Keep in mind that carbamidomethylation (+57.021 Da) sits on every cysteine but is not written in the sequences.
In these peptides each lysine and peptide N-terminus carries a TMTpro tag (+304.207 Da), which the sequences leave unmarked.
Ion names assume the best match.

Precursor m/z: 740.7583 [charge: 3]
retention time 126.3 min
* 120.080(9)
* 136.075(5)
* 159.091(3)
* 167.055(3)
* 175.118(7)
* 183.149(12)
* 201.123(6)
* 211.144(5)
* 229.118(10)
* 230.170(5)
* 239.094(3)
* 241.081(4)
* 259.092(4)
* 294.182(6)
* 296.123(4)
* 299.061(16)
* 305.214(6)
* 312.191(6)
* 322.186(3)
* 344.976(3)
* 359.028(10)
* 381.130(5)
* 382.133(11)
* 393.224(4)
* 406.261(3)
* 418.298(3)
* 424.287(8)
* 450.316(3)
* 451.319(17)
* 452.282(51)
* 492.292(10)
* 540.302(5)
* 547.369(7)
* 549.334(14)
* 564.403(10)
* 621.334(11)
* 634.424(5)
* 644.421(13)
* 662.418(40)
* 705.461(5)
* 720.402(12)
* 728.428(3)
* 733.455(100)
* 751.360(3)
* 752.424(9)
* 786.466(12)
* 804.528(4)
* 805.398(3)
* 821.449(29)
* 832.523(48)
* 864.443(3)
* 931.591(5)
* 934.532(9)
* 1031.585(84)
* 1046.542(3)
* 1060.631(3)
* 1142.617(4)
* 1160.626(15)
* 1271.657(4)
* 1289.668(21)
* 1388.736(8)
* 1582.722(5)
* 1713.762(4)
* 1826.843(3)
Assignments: y1 +R 175.118, y2 +F 322.186, y3 +A 393.224, y4 +V 492.292, y5 +E 621.334, y6 +V 720.402, y7 +T 821.449, y8 +I 934.532, y9 +P 1031.585, y10 +E 1160.626, y11 +E 1289.668, y12 +V 1388.736, b1 +F 452.282, b2 +P 549.334, b3 +L 662.418, b4 +A 733.455, b5 +V 832.523, b6 +V 931.591, b7 +E 1060.631, y10-H2O 1142.617, y11-H2O 1271.657, a1 424.287, a3 634.424, a4 705.461, a5 804.528, internal PL-CO 183.149, internal TV 201.123, internal PL 211.144, internal VE 229.118, internal EE-H2O 241.081, internal EE 259.092, internal PIT-H2O 294.182, internal PIT 312.191, internal PITVE 540.302, immonium F 120.080, intact tag 305.214
Sequence: FPLAVVEEPITVEVAFR (prob. 0.99)
Elemental formula: C99[13C]7H167N21[15N]2O28
Calculated monoisotopic mass: 2219.2526 Da
Explained intensity: 77%
Bond coverage: 16 of 16
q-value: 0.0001
From protein: Trafficking protein particle complex 8 (Trappc8, A0A286YCX6)
Protein positions: 746-762
Protein's organism: Mus musculus
Neutral mass: 2219.253 Da
Stretches of unproven order: none

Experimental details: This one is from Mus musculus. Proteins were cut into peptides with trypsin. Mass spectrometer: Orbitrap Fusion Lumos.